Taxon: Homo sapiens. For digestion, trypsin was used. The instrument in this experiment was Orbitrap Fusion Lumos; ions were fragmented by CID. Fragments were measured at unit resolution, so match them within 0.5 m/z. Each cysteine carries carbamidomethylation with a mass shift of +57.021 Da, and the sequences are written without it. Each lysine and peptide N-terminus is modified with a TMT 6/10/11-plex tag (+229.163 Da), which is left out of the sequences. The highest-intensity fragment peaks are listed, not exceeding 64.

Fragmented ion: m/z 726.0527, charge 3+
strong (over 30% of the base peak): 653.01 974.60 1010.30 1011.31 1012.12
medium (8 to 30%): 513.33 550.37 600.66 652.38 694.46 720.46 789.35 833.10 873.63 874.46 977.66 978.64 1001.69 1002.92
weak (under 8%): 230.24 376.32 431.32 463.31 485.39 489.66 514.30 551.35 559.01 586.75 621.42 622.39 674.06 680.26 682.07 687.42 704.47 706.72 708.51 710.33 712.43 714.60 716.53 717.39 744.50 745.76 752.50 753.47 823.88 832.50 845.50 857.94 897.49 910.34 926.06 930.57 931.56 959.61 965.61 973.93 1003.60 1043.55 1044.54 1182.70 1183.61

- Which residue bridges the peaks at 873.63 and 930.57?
  The gap comes to 56.94. The residue that fits is glycine (G), residue mass 57.02.

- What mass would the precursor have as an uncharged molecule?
  2175.136 Da, calculated as (m/z − 1.00728) × 3.

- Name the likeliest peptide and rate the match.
  * PGESSGEGLRPQMASSK - 99%

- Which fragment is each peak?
  600.66,b10^2
873.63,b7
652.38,y10^2
977.66,y7
874.46,b7 iso1
513.33,b3
720.46,prec-H2O^3
789.35,y13^2
550.37,y3
621.42,y4
832.50,y14^2
752.50,y5
745.76,y12^2
930.57,b8
687.42,b5
463.31,y2
551.35,y3 iso1
931.56,b8 iso1
1043.55,b9
753.47,y5 iso1
622.39,y4 iso1
514.30,b3 iso1
485.39,a3
376.32,y1
744.50,b6
959.61,y7-H2O

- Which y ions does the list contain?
  y1, y2, y3, y4, y5, y7, y10, y12, y13 and y14.

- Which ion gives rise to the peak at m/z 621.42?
  m/z 621.42: y4, the last 4 residues (ASSK), charge 1+.